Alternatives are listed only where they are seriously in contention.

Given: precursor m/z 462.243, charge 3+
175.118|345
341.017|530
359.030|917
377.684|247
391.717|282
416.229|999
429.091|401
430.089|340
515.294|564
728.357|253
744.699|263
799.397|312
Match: AKEAEAGAAAVGPSR [fairly confident, 90%]
PTMs: none
Molecular formula: C57H97N19O21
Theoretical neutral mass: 1383.7106 Da
Explained intensity: 45%
Bond coverage: 5 of 14
From protein: Vacuolar protein sorting-associated protein 18 homolog (Vps18, Q8R307)
Location: 915-929
Protein's organism: Mus musculus
Residues whose order the peaks leave open: A1-A8, G12-S14
Fragment assignments:
| m/z | ion |
|---|---|
| 175.118 | y1+ |
| 416.229 | y4+ |
| 515.294 | y5+ |
| 728.357 | b8+ |
| 799.397 | b9+ |

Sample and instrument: Organism(s): Mus musculus. Proteolytic enzyme: trypsin. Instrument: Orbitrap Exploris 480, HCD.